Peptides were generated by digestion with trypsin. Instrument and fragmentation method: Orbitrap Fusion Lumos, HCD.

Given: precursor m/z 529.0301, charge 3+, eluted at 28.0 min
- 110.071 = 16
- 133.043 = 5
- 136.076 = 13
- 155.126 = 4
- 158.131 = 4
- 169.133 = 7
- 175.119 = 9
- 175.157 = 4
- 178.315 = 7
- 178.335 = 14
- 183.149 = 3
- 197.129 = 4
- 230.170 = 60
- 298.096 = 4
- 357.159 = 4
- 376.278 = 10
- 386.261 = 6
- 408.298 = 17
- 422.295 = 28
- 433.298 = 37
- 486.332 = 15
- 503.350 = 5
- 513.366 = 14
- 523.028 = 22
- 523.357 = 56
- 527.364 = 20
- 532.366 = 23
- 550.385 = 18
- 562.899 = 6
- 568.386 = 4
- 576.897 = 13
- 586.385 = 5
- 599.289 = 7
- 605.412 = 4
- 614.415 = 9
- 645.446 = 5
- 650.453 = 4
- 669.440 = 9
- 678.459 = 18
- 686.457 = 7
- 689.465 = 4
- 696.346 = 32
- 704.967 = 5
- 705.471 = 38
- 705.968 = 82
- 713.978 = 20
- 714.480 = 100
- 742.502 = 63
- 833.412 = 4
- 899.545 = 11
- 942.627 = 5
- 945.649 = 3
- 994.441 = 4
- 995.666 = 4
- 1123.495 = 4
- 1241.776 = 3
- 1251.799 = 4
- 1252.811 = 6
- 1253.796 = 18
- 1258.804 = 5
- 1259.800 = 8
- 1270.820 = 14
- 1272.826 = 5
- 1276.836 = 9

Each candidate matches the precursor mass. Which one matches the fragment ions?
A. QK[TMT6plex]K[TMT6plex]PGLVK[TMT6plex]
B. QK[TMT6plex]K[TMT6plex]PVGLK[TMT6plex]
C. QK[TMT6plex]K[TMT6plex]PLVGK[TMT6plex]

Choose C, QK[TMT6plex]K[TMT6plex]PLVGK[TMT6plex]. The matched b and y ions number 7 for A, 7 for B and 10 for C.

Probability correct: 95%
Interpreted peaks: {"y1 +K[TMT6plex]": 376.278, "y2 +G": 433.298, "y3 +V": 532.366, "y4 +L": 645.446, "y5 +P": 742.502, "y6²⁺ +K[TMT6plex]": 550.385, "b3²⁺ +QK[TMT6plex]K[TMT6plex]": 422.295, "b5²⁺ +PL": 527.364, "b6²⁺ +V": 576.897, "b7²⁺ +G": 605.412, "b6-NH3²⁺": 568.386, "prec-H2O³⁺": 523.028, "prec-NH3³⁺": 523.357, "tag ion": 230.170}